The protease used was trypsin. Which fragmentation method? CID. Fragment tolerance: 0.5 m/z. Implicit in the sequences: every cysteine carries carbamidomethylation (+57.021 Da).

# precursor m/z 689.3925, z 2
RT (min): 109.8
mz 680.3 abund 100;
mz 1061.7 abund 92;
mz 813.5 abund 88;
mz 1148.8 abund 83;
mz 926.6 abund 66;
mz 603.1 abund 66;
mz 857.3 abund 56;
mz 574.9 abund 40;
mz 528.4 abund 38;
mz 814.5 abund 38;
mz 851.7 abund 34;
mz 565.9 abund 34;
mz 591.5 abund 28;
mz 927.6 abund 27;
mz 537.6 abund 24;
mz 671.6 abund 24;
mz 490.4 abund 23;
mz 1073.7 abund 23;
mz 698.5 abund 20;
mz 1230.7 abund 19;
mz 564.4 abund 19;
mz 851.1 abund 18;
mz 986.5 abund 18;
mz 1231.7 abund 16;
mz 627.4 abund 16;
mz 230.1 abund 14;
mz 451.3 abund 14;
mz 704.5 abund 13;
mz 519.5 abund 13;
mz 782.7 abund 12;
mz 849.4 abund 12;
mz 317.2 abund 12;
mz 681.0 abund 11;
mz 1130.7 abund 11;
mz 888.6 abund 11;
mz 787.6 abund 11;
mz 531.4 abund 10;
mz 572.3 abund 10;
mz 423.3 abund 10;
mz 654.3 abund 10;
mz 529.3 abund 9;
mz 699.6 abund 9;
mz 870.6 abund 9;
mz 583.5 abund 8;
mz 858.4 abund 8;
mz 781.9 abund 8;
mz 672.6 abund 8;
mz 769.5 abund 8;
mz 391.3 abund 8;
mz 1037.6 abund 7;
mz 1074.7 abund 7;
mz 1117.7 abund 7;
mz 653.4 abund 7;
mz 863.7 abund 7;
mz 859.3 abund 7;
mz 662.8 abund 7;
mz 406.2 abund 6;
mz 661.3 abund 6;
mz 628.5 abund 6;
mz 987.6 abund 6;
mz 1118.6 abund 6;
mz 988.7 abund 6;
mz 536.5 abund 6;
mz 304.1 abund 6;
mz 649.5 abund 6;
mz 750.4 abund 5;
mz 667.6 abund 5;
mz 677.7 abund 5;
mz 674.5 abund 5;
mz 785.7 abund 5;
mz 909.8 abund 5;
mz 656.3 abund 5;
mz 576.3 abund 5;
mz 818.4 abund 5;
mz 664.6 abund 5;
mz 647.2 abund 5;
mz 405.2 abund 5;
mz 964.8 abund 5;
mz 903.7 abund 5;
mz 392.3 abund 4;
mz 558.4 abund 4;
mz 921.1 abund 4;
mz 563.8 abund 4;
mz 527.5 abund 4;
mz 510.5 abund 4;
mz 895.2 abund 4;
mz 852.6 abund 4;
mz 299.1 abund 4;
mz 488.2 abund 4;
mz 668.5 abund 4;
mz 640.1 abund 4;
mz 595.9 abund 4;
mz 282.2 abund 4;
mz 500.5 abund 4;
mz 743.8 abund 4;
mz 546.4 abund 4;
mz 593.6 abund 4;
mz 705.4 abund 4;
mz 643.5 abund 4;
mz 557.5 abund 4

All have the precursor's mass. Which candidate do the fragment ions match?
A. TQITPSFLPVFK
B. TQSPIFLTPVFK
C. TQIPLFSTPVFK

Answer: B

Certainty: 99%
Marked peaks: b_2+ 230.1; b_3-H2O+ 299.1; b_3+ 317.2; y_4+ 490.4; b_5-NH3+ 510.5; b_5+ 527.5; y_9++ 531.4; y_10++ 574.9; y_5+ 591.5; b_6+ 674.5; p-H2O++ 680.3; y_6+ 704.5; y_6+ M+1 705.4; b_7-H2O+ 769.5; b_7+ 787.6; y_7+ 851.7; y_7+ M+1 852.6; b_8-H2O+ 870.6; b_8+ 888.6; y_8+ 964.8; y_9+ 1061.7; y_10-H2O+ 1130.7; y_10+ 1148.8